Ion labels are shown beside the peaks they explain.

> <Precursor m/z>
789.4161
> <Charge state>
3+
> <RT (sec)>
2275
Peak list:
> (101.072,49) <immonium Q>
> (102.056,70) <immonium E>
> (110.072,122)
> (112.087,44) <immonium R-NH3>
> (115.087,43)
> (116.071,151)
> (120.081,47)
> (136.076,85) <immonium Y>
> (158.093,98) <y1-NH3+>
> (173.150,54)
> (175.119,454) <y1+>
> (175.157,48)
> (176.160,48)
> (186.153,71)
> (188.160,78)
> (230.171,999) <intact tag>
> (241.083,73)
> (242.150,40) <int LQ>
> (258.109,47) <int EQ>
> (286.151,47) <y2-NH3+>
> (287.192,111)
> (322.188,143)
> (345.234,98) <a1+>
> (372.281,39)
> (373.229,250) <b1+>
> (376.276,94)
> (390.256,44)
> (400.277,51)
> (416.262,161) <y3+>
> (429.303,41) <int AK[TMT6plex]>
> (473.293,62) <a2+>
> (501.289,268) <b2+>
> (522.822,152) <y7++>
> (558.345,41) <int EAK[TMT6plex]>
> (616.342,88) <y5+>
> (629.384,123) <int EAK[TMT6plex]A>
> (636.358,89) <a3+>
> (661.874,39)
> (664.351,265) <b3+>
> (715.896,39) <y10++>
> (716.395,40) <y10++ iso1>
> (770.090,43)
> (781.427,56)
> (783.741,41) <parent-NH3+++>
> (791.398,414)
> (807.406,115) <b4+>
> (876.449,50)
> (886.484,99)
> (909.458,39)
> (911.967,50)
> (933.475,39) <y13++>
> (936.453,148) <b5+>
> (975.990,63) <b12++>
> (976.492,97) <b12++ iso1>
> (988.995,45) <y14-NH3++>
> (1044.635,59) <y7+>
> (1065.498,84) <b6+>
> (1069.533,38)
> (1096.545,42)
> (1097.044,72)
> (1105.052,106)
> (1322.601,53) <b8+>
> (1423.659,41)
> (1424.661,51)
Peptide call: [TMT6plex]-E[Methyl]QYE[Methyl]EEQEAK[TMT6plex]AELQR
Assignment confidence: high, 85%
PTMs: a TMT 6/10/11-plex tag on the N-terminus, methylation on E1, methylation on E4 and a TMT 6/10/11-plex tag on K10
Chemical formula: C96[13C]8H166N24[15N]2O36
Monoisotopic mass: 2365.2167 Da
Backbone bonds with an ion: 10 of 14
Measured neutral mass: 2365.226 Da
Residues the ladder does not order: Q7-E8, A9-K10, A11-E12, L13-Q14

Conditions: Source organism: Mus musculus. Sample details: strain: C57BL/6 background; material: tibialis anterior muscle; health: mixed: healthy and Duchenne muscular dystrophy models; time: 16 weeks of age; multiplexed genotypes: wild type, mdx, mdx52 (3 mice each); fraction: IEF fraction 51. Digested with trypsin. Spectra were acquired by HCD fragmentation; the instrument was Q Exactive.